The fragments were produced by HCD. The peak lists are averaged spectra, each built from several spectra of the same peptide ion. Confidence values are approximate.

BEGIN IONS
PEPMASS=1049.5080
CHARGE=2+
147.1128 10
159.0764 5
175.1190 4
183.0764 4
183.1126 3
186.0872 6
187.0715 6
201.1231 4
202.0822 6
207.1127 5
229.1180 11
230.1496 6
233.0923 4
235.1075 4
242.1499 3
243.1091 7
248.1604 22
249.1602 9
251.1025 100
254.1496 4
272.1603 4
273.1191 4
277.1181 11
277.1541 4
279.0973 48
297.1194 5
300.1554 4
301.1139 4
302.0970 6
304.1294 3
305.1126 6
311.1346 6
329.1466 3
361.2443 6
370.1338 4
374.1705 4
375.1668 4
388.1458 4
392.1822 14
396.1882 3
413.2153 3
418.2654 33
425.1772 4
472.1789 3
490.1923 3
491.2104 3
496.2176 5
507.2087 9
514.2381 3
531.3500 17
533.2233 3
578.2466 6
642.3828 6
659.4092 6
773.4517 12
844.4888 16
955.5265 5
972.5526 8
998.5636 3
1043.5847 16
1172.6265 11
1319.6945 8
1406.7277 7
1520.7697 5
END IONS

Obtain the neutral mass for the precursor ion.
2097.001 Da, from (m/z − 1.00728) × 2.

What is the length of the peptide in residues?
Peptide length = 19 residues.

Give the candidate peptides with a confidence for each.
  DYLDANSFEAQANQLGLTK (confident)

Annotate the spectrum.
147.11 = y(1); 248.16 = y(2); 361.24 = y(3); 418.27 = y(4); 531.35 = y(5); 659.41 = y(6); 773.45 = y(7); 844.49 = y(8); 972.55 = y(9); 1043.58 = y(10); 1172.63 = y(11); 1319.69 = y(12); 1406.73 = y(13); 1520.77 = y(14); 279.10 = b(2); 392.18 = b(3); 507.21 = b(4); 578.25 = b(5); 230.15 = y(2)-H2O; 642.38 = y(6)-NH3; 955.53 = y(9)-NH3; 374.17 = b(3)-H2O; 251.10 = a(2); 159.08 = internal DA-CO; 186.09 = internal AN; 187.07 = internal DA; 201.12 = internal LD-CO; 202.08 = internal NS; 207.11 = internal SF-CO; 229.12 = internal LD; 235.11 = internal SF; 242.15 = internal QL; 243.11 = internal NQ; 249.16 = internal YL-CO; 254.15 = internal GLT-H2O; 272.16 = internal GLT; 273.12 = internal ANS; 277.12 = internal FE; 277.15 = internal YL; 300.16 = internal LDA; 301.11 = internal DAN; 311.13 = internal EAQ-H2O; 329.15 = internal EAQ; 388.15 = internal DANS; 413.22 = internal NQLG

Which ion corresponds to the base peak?
The peak at m/z 251.1025 comes from a(2), that is, the first 2 residues (DY), charge 1+, minus CO.

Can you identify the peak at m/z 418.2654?
m/z 418.2654: y(4), the last 4 residues (GLTK), charge 1+.

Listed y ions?
y1, y2, y3, y4, y5, y6, y7, y8, y9, y10, y11, y12, y13 and y14.